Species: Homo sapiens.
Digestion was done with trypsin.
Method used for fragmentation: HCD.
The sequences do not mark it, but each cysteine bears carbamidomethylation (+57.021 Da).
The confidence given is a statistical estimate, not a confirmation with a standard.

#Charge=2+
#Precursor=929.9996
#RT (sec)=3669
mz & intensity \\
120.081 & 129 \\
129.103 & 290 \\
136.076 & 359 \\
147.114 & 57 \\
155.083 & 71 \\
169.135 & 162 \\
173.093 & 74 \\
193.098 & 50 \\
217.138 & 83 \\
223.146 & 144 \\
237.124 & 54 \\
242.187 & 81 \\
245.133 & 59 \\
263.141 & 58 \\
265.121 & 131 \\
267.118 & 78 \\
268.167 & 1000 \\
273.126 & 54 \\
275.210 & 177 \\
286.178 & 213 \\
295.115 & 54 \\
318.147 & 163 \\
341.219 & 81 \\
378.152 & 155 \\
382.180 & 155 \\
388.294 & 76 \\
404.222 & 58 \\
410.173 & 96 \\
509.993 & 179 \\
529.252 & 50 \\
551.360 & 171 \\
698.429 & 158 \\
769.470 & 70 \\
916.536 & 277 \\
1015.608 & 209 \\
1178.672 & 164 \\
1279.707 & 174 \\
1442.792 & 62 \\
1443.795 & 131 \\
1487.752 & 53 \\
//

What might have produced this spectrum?
ATLMYTYVFAFYLKK
Chance of being right: 99%
Lower-ranked matches: nothing close

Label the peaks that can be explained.
y1	147.114
y2	275.210
y3	388.294
y4	551.360
y5	698.429
y6	769.470
y7	916.536
y8	1015.608
y9	1178.672
y10	1279.707
y11	1442.792
b2	173.093
b3	286.178
y1-H2O	129.103
b2-H2O	155.083
b3-H2O	268.167
internal LM-CO	217.138
internal YT-CO	237.124
internal LK	242.187
internal LM	245.133
internal YV	263.141
internal YT	265.121
internal MY-CO	267.118
internal MY	295.115
internal AFY	382.180
internal FAFY	529.252
imm(F)	120.081
imm(Y)	136.076

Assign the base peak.
The peak at m/z 268.167 belongs to b3-H2O, i.e. the first 3 residues (ATL), charge 1+ after loss of water.

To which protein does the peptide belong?
E3 ubiquitin-protein ligase ARIH1 (ARIH1, Q9Y4X5), residues 470 to 484.